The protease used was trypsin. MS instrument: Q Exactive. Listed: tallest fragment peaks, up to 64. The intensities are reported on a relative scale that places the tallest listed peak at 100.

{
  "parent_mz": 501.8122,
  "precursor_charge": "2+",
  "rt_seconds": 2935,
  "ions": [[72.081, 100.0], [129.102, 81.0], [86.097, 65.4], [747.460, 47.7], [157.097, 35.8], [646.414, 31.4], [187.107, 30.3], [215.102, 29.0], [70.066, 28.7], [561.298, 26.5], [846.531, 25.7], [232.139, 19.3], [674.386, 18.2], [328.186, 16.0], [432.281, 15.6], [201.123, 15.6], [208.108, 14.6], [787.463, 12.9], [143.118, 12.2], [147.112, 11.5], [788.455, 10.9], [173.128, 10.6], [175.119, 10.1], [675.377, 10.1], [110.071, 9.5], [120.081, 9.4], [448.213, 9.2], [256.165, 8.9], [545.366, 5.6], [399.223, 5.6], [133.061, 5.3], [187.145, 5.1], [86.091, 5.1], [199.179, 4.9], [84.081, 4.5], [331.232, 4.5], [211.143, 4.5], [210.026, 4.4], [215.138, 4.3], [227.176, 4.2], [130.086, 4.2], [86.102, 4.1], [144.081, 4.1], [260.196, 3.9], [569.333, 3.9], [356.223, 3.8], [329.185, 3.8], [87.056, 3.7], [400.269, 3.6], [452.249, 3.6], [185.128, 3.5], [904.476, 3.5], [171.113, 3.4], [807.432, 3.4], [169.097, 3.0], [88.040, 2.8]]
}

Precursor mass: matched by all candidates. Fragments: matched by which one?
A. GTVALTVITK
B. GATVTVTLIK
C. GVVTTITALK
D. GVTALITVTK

Candidate C: GVVTTITALK. Compare the matched b and y ions: 2 for A, 3 for B, 10 for C and 4 for D.

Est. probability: 0.99
Marked peaks: 72.081 (imm V) | 129.102 (a(2)) | 86.097 (imm L/I) | 747.460 (y(7)) | 157.097 (b(2)) | 646.414 (y(6)) | 846.531 (y(8)) | 432.281 (y(4)) | 201.123 (internal VT) | 147.112 (y(1)) | 173.128 (internal VT-CO) | 256.165 (b(3)) | 545.366 (y(5)) | 187.145 (internal TI-CO) | 84.081 (imm K-NH3) | 331.232 (y(3)) | 215.138 (internal TI) | 130.086 (y(1)-NH3) | 260.196 (y(2)) | 185.128 (internal AL)
Likely also present: DVLLLTDGR [z=2] - 175.119 (y(1)) | 215.102 (b(2)) | 232.139 (y(2)) | 328.186 (b(3)) | 448.213 (y(4)) | 561.298 (y(5)) | 674.386 (y(6)) | 787.463 (y(7))